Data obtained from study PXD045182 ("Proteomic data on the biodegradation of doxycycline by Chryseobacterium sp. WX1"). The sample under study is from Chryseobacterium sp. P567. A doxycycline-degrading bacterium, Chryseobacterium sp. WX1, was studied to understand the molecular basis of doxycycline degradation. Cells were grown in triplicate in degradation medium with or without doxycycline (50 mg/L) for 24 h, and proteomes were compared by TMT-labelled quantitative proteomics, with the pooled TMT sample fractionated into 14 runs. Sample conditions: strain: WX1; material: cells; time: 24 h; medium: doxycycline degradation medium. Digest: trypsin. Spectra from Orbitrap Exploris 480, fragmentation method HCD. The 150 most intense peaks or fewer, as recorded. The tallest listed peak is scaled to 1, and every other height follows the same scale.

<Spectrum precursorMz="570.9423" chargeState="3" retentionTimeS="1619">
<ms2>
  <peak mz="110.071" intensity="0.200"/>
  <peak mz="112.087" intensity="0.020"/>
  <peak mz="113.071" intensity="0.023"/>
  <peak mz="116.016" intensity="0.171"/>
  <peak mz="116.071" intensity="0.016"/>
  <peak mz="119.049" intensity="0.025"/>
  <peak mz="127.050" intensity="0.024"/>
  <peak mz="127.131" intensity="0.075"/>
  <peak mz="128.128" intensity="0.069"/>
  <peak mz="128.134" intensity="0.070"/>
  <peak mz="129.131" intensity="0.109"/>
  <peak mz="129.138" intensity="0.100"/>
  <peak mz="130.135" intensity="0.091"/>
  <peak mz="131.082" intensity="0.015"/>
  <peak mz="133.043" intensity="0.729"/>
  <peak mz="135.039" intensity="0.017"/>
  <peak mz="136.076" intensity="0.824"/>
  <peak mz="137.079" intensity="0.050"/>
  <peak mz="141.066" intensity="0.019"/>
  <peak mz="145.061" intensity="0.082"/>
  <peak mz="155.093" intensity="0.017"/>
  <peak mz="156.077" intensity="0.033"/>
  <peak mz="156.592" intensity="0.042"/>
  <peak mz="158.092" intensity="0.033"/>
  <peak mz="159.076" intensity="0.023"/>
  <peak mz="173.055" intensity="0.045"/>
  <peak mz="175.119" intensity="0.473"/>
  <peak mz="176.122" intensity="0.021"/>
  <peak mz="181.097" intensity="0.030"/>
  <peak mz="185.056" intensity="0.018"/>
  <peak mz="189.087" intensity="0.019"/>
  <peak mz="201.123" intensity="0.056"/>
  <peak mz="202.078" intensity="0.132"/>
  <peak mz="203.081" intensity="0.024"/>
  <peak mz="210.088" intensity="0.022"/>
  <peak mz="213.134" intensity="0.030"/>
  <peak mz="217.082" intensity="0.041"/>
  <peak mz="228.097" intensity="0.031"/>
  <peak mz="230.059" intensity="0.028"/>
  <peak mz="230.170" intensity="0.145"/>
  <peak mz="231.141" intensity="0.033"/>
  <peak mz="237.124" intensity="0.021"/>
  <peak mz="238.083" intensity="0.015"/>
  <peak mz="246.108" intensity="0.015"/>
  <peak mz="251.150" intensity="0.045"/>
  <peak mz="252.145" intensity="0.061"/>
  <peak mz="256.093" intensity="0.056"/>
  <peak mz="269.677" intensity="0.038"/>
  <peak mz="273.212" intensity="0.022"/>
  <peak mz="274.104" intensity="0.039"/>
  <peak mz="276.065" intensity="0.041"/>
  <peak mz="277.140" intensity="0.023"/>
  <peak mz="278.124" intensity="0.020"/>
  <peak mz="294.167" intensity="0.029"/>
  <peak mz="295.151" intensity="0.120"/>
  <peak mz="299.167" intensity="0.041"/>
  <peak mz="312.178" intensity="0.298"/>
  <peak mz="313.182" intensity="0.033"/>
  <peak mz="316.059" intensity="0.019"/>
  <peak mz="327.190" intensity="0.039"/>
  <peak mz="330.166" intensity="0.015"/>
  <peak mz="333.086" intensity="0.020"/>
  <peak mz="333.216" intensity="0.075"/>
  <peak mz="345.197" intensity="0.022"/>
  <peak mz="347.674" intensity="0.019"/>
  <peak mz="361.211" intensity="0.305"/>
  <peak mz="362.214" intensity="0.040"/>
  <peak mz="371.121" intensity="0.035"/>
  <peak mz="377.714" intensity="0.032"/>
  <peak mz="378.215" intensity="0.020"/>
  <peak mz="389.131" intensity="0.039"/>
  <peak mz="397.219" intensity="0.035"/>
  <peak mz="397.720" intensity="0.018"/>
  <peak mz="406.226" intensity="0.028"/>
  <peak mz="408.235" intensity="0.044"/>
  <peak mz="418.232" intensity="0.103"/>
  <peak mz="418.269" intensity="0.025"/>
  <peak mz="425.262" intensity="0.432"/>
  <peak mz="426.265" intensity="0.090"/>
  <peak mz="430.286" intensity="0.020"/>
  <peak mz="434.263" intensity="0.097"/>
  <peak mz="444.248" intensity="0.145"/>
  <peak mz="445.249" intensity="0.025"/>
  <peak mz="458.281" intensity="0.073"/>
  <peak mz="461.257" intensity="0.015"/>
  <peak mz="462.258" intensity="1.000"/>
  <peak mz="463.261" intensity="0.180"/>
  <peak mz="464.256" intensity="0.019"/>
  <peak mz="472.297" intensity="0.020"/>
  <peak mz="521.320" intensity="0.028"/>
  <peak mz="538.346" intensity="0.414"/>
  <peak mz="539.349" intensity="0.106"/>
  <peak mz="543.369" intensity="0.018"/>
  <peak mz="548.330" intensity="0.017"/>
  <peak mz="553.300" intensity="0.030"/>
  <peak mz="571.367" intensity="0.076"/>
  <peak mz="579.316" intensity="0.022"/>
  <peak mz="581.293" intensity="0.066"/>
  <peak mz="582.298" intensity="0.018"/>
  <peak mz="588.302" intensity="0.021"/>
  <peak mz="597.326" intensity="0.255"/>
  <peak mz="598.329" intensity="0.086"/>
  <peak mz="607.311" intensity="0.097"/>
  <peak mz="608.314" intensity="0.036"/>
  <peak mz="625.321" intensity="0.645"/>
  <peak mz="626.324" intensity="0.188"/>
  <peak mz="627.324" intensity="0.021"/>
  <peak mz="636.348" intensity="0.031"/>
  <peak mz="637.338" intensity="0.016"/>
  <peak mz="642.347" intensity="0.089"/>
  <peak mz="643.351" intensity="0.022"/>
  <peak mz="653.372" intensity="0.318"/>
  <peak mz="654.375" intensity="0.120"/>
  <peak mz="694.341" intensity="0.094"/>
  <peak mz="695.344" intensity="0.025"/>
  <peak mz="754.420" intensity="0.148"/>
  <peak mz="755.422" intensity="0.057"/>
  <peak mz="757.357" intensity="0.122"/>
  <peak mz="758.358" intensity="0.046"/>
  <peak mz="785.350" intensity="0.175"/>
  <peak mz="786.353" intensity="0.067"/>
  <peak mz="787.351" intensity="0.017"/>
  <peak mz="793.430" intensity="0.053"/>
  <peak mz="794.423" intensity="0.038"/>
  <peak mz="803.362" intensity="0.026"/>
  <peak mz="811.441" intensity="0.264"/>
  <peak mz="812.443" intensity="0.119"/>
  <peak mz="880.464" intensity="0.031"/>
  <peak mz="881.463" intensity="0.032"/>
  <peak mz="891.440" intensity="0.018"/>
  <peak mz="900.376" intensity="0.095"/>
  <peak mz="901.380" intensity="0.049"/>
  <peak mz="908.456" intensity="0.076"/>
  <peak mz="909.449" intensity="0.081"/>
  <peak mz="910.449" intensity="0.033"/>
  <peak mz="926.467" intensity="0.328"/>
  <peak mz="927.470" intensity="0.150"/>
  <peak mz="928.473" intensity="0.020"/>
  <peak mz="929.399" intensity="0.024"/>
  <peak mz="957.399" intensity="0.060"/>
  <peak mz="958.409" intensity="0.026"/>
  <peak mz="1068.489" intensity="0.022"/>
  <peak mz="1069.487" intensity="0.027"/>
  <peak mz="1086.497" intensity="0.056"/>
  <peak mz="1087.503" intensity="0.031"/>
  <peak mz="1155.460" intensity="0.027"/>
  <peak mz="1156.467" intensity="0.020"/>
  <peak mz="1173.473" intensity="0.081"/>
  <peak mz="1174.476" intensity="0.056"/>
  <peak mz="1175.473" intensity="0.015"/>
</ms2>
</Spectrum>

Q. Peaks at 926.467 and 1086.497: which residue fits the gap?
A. The spacing of 160.030 matches cysteine (C) with carbamidomethylation, whose residue mass is 160.031.

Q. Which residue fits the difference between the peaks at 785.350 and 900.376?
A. For a gap of 115.026, the match is asparagine (N) with deamidation, with residue mass 115.027.

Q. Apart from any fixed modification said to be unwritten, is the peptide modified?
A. Yes, it has a TMT 6/10/11-plex tag on the N-terminus, carbamidomethylation on C4 and deamidation on N5.

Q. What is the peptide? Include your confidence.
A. [TMT6plex]-MTYC[Carbamidomethyl]N[Deamidated]GTDILHR
Posterior probability: 99%

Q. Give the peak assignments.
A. b2 (462.258); imm. Y (136.076); imm. C(cam) (133.043); b3 (625.321); y1 (175.119); y3 (425.262); y4 (538.346); y8 (926.467); y5 (653.372); b1 (361.211); y2 (312.178); y7 (811.441); a3 (597.326); imm. H (110.071); b3 iso1 (626.324); b2 iso1 (463.261); b4 (785.350); y8 iso1 (927.470); y6 (754.420); tag ion (230.170); b2-18 (444.248); a4 (757.357); y5 iso1 (654.375); y2-17 (295.151); y7 iso1 (812.443); tag reporter (129.131); y4 iso1 (539.349); tag reporter (129.138); b3-18 (607.311); a2 (434.263); b5 (900.376); tag reporter (130.135); y3 iso1 (426.265); a3 iso1 (598.329); N[Deamidated]G-28 internal (145.061); y8-17 (909.449); b8 (1173.473); y8-18 (908.456); a1 (333.216); tag reporter (127.131); tag reporter (128.134); tag reporter (128.128); b4 iso1 (786.353); b6 (957.399); y6 iso1 (755.422); y9 (1086.497); b8 iso1 (1174.476); N[Deamidated]GT-18 internal (256.093); y7-18 (793.430); imm. Y iso1 (137.079); b5 iso1 (901.380); a4 iso1 (758.358); LH internal (251.150); N[Deamidated]G internal (173.055); y3-17 (408.235); y2^2 (156.592); TD internal (217.082); C[Carbamidomethyl]N[Deamidated] internal (276.065); b1 iso1 (362.214); N[Deamidated]GT internal (274.104); y5^2 (327.190); N[Deamidated]GTD internal (389.131); y4^2 (269.677); b3-18 iso1 (608.314); y7-18^2 (397.219); y1-17 (158.092); y8-17 iso1 (910.449); y2 iso1 (313.182); y6^2 (377.714); y5-17 (636.348); y9 iso1 (1087.503); y3^2 (213.134); y2-18 (294.167); y7^2 (406.226); y4-17 (521.320); y9-18 iso1 (1069.487); b8-18 (1155.460); b6 iso1 (958.409); b2-18 iso1 (445.249); a6 (929.399); GT internal (159.076); y9-18 (1068.489); b3 iso2 (627.324); y1 iso1 (176.122); C[Carbamidomethyl]N[Deamidated]G internal (333.086); b8-18 iso1 (1156.467); y6^2 iso1 (378.215); y8 iso2 (928.473); imm. R-17 (112.087); TD-28 internal (189.087); GT-18 internal (141.066); y7-18^2 iso1 (397.720); b4 iso2 (787.351); GT-28 internal (131.082); b8 iso2 (1175.473); TDI internal (330.166)

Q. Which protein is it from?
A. histidine kinase (EU348_21115, A0A411DT90, Chryseobacterium indologenes), residues 117 to 128.